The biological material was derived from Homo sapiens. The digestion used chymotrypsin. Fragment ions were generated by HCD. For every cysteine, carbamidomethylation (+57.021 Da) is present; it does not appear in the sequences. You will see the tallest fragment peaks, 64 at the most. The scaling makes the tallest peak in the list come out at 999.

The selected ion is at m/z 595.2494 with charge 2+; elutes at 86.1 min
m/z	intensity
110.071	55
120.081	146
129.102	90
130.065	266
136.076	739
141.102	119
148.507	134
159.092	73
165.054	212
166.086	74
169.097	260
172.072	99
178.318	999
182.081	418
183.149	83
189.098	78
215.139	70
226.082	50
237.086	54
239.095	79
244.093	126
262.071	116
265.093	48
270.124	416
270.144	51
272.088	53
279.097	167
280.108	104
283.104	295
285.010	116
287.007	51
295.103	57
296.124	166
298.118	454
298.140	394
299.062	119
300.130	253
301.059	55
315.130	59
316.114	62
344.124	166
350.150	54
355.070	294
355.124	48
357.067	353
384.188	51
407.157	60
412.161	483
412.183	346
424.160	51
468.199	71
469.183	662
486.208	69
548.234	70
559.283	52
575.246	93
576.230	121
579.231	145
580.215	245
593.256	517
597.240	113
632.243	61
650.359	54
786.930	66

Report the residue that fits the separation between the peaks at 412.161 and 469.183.
The observed gap, 57.022, agrees with the residue mass of glycine (G), 57.021.

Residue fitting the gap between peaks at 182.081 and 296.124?
Here the gap is 114.043, a match for asparagine (N) with its residue mass of 114.043.

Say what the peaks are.
m/z 182.081: y1 +Y
m/z 296.124: y2 +N
m/z 593.256: y5 +PAE
m/z 298.118: b2 +[-17.0265]-QW
m/z 412.161: b3 +N
m/z 469.183: b4 +G
m/z 597.240: b5 +Q
m/z 279.097: y2-NH3
m/z 407.157: y3-H2O
m/z 575.246: y5-H2O
m/z 576.230: y5-NH3
m/z 280.108: b2-H2O
m/z 579.231: b5-H2O
m/z 580.215: b5-NH3
m/z 270.124: a2
m/z 141.102: int PA-CO
m/z 169.097: int PA
m/z 172.072: int NG
m/z 226.082: int EN-H2O
m/z 244.093: int EN
m/z 298.140: int PAE
m/z 300.130: int NGQ
m/z 315.130: int AEN
m/z 412.183: int PAEN
m/z 486.208: int WNGQ
m/z 136.076: Imm-Y
m/z 159.092: Imm-W

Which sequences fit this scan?
[-17.0265]-QWNGQPAENY (confident)